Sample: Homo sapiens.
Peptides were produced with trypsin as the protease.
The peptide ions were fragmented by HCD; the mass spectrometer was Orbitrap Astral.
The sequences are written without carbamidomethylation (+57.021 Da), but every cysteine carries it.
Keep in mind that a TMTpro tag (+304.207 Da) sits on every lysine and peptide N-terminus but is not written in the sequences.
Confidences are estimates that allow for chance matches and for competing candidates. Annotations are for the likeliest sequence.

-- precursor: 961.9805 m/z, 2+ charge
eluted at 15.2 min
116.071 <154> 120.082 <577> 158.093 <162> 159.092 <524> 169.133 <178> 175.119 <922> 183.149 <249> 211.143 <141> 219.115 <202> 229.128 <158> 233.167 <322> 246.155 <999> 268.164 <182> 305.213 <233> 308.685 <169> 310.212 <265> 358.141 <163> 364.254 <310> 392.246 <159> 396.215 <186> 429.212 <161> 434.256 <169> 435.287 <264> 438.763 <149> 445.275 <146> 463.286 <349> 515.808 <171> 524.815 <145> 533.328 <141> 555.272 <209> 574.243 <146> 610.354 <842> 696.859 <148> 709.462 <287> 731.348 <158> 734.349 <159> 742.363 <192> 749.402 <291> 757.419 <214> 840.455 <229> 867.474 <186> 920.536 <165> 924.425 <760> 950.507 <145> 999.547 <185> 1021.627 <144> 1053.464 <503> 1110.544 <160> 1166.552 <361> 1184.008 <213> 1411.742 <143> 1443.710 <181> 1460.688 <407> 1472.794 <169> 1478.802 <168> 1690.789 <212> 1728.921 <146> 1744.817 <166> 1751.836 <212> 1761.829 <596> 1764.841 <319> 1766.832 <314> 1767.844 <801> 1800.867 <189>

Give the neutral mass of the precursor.
It comes to 1921.946 Da, via (m/z − 1.00728) × 2.

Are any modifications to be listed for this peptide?
No modification to report.

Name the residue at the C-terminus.
Arginine, i.e. R.

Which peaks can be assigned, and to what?
120.082 F immonium | 158.093 y1-NH3 | 159.092 W immonium | 175.119 y1 | 219.115 internal AF | 229.128 y2-NH3 | 246.155 y2 | 305.213 intact tag | 364.254 a1 | 392.246 b1 | 429.212 internal LEW | 435.287 a2 | 445.275 b2-H2O | 463.286 b2 | 574.243 y5-NH3 | 610.354 b3 | 757.419 b4 | 924.425 y7 | 999.547 b6 | 1053.464 y8 | 1166.552 y9 | 1460.688 y11

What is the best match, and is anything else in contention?
SAFFLEWFSEEAR
ID confidence: very strong, 99%
Runners-up: nothing close